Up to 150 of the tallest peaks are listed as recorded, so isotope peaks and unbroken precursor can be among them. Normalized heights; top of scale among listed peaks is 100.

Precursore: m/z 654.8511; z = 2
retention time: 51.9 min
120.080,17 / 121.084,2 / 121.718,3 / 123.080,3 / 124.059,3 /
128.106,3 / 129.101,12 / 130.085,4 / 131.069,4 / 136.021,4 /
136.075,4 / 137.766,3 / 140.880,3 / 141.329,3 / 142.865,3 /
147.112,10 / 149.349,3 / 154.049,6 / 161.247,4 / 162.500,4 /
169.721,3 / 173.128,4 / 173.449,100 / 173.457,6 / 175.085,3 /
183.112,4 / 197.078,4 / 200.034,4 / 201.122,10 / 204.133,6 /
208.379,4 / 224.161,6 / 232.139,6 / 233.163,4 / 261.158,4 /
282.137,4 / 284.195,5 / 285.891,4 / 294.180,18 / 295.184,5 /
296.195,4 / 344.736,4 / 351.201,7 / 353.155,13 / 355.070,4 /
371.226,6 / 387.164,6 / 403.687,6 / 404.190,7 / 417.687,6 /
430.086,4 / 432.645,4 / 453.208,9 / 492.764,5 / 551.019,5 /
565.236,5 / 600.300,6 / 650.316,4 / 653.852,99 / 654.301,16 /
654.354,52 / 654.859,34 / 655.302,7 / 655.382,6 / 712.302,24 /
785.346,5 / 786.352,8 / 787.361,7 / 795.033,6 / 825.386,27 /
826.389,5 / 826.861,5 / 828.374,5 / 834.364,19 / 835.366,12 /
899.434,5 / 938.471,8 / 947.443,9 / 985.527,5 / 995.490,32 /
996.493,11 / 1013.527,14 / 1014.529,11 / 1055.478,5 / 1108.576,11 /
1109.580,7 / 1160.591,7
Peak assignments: y2 = 232.139, y4 = 565.236, y5 = 712.302, y6 = 825.386, y7 = 938.471, y8 = 995.490, y9 = 1108.576, b2 = 201.122, b4 = 371.226, y6-H2O++ = 404.190, b2-H2O = 183.112, b3-H2O = 296.195, a2 = 173.128, internal IGL = 284.195, imm. F = 120.080, imm. F isotope = 121.084, y6 isotope = 826.389, y8 isotope = 996.493, y9 isotope = 1109.580
Interpretation: VTIGLLFW[+31.9898]DGR
Certainty: 0.90
Molecular formula: C61H93N15O17
Calculated monoisotopic mass: 1307.6874 Da
Intensity explained: 23%
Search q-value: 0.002
Organism: Homo sapiens
Precursor neutral mass: 1307.688 Da
Order taken from the database: V1-T2, W8-D9, G10-R11

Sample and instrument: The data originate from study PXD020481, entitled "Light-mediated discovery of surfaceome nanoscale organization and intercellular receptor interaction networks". Thiorhodamine-coupled holo-transferrin in D2O PBS ± 5 mM biocytin-hydrazide, illuminated at 590 nm for 15 min or kept dark; trypsin digest, C18 cleanup; nanoLC C18 reversed phase, Orbitrap DDA, HCD; open modification search. Experimental condition: organism: Homo sapiens; material: purified holo-transferrin coupled to thiorhodamine singlet oxygen generator; biocytin-hydrazide: none; method: nanoLC reversed phase C18, Orbitrap Fusion Lumos, data-dependent acquisition. Proteolytic enzyme: trypsin. Fragment ions were generated by HCD.